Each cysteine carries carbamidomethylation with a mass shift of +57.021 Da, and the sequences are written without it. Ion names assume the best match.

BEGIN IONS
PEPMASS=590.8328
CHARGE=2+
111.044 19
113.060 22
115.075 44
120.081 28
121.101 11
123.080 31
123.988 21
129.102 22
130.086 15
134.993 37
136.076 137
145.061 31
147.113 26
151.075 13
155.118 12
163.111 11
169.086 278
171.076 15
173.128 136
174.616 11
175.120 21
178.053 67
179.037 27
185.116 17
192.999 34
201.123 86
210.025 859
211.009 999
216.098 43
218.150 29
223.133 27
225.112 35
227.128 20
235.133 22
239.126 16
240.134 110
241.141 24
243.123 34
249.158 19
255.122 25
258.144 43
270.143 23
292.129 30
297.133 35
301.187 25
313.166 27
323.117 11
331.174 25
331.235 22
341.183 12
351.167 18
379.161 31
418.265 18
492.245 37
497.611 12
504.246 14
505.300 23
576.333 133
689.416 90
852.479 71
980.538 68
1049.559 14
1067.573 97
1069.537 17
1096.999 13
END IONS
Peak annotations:
y(1)-H2O	129.102
y(1)-NH3	130.086
imm(Y)	136.076
y(1)	147.113
a(2)	173.128
b(2)	201.123
internal SGA	216.098
y(2)	218.150
b(3)-H2O	240.134
b(3)	258.144
internal GAY	292.129
y(3)	331.235
internal SGAY	379.161
y(4)	418.265
b(5)	492.245
y(5)	505.300
y(6)	576.333
y(7)	689.416
y(8)	852.479
y(10)	980.538
y(11)-H2O	1049.559
y(11)	1067.573
Peptide candidates:
1. ISGAYIASSLAK, 0.99
Formula: C53H89N13O17
Calculated mass: 1179.6499 Da
Share of listed intensity explained: 30%
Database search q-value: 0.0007
Taxon: Synechococcus elongatus
Observed mass: 1179.651 Da
Order not fixed by the main ion series: none

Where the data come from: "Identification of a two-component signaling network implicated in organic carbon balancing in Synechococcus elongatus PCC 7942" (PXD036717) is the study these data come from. The sample was obtained from Synechococcus elongatus PCC 7942 = FACHB-805. Recorded for this sample: strain: PCC 7942; material: cells; genotype: sucrose export strain (CscB-SPS); extract: streptavidin-enriched biotinylated proteins; comparison: ManS-APEX2 bait versus parent strain without fusion. Digestion enzyme: trypsin. Instrument | Q Exactive. These are deconvoluted peaks, so an ion of higher charge, the precursor included, can appear at its 1+ m/z.